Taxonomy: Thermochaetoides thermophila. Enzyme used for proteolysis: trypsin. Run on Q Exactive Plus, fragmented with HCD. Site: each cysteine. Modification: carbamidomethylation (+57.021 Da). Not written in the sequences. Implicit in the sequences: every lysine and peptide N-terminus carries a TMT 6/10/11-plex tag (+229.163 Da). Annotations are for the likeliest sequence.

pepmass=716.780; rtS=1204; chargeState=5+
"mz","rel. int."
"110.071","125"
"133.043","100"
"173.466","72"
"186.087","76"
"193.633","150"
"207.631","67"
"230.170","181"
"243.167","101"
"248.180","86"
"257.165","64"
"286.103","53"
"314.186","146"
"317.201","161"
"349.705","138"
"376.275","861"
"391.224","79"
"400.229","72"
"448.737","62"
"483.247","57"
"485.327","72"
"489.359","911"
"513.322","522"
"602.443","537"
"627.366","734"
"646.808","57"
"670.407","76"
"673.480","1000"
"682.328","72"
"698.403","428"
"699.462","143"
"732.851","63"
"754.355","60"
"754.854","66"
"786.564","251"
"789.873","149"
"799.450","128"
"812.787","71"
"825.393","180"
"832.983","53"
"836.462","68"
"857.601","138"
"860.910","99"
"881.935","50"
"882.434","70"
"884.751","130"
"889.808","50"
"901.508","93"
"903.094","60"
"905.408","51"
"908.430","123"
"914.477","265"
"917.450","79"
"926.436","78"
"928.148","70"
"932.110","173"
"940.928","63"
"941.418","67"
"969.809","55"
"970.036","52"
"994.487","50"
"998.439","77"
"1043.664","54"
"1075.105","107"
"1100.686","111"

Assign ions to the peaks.
376.275	y1
489.359	y2
602.443	y3
673.480	y4
786.564	y5
857.601	y6
1043.664	y8
1100.686	y9
832.983	y15 2+
901.508	y16 2+
970.036	y17 2+
1075.105	y19 2+
317.201	b1
513.322	b3
627.366	b4
698.403	b5
799.450	b6
914.477	b7
884.751	b24 3+
908.430	b25 3+
932.110	b26 3+
969.809	b27 3+
485.327	a3
670.407	a5
186.087	int(NA)
110.071	imm. H
133.043	imm. C(cam)
230.170	whole tag

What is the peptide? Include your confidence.
SPVNATDCAGQTPLHHAVAEGHGDAAIALLK, 99%

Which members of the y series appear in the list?
y1, y2, y3, y4, y5, y6, y8, y9, y15, y16, y17 and y19.

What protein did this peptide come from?
Putative proteasome regulatory protein (CTHT_0008900, G0S065, Chaetomium thermophilum), residues 169 to 199.

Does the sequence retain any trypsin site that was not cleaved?
Missed cleavages: none.